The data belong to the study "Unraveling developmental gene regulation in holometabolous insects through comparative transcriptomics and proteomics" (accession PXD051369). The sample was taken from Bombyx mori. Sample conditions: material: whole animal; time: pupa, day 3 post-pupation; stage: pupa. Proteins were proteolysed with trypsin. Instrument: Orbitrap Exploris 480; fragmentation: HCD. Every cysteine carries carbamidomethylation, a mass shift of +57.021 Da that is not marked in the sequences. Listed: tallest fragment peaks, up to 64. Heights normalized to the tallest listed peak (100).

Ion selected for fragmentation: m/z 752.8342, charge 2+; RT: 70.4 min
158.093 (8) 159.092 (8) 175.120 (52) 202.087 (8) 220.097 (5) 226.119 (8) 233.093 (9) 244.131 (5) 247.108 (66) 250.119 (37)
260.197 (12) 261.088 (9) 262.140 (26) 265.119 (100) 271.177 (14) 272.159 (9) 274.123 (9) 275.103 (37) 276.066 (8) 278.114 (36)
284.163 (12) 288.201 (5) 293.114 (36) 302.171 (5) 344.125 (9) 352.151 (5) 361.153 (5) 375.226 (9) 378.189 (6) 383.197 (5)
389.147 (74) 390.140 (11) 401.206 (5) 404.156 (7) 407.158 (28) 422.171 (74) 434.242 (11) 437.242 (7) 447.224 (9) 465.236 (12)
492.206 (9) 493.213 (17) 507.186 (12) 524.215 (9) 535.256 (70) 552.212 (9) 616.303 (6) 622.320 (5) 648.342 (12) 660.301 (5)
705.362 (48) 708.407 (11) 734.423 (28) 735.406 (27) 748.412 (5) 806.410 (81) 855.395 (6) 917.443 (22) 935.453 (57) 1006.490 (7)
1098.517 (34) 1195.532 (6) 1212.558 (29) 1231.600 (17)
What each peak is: 262.140 -> y2 +DK, 422.171 -> y3 +C, 535.256 -> y4 +L, 648.342 -> y5 +I, 705.362 -> y6 +G, 806.410 -> y7 +T, 935.453 -> y8 +E, 1098.517 -> y9 +Y, 1212.558 -> y10 +N, 293.114 -> b2 +EY, 407.158 -> b3 +N, 244.131 -> y2-H2O, 917.443 -> y8-H2O, 1195.532 -> y10-NH3, 275.103 -> b2-H2O, 389.147 -> b3-H2O, 552.212 -> b4-H2O, 265.119 -> a2, 250.119 -> internal YN-CO, 272.159 -> internal TGI, 274.123 -> internal LC, 276.066 -> internal CD, 278.114 -> internal YN, 401.206 -> internal ETGI
Candidate: EYNYETGILCDK (firm, 99%)
PTMs: only the fixed ones; Theoretical neutral mass: 1503.6552 Da; Error: -0.9 ppm; Matched intensity: 64%; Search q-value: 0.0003; Protein's organism: Bombyx mori; Precursor neutral mass: 1503.654 Da